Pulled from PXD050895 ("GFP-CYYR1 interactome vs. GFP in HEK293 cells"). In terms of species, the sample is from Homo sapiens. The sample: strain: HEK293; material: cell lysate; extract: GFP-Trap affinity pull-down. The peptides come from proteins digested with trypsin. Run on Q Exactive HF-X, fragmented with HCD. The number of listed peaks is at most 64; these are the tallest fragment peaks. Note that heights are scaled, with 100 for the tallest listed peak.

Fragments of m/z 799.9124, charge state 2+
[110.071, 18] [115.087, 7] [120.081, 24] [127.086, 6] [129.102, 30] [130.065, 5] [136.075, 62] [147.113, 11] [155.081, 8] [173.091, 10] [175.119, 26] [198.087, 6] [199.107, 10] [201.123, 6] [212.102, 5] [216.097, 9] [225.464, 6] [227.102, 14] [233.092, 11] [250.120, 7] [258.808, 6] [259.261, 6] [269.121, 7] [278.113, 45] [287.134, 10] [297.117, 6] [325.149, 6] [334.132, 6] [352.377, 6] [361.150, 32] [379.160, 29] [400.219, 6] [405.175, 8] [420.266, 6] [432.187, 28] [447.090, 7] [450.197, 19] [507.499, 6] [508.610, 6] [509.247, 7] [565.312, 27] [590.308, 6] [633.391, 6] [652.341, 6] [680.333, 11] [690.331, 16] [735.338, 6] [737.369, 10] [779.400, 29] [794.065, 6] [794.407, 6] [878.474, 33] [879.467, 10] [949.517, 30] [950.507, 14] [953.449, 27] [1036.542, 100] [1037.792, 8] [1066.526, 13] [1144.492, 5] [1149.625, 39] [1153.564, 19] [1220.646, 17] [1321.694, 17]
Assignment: YNTAISAVVDNYIR (secure)
PTMs: none
Elemental formula: C71H111N19O23
Monoisotopic mass: 1597.8100 Da
Precursor error: +0.1 ppm
Cleavages seen: 10 of 13
Protein's organism: Homo sapiens
Specificity: one end was not made by the enzyme
Order not shown by the fragments: Y1-N2, N11-I13
Assignments:
* 175.119 = y1
* 565.312 = y4
* 680.333 = y5
* 779.400 = y6
* 878.474 = y7
* 949.517 = y8
* 1036.542 = y9
* 1149.625 = y10
* 1220.646 = y11
* 1321.694 = y12
* 278.113 = b2
* 379.160 = b3
* 450.197 = b4
* 652.341 = y12-H2O++
* 361.150 = b3-H2O
* 432.187 = b4-H2O
* 250.120 = a2
* 155.081 = TA-H2O internal
* 173.091 = TA internal
* 198.087 = NT-H2O internal
* 201.123 = IS internal
* 216.097 = NT internal
* 287.134 = NTA internal
* 400.219 = NTAI internal
* 136.075 = imm(Y)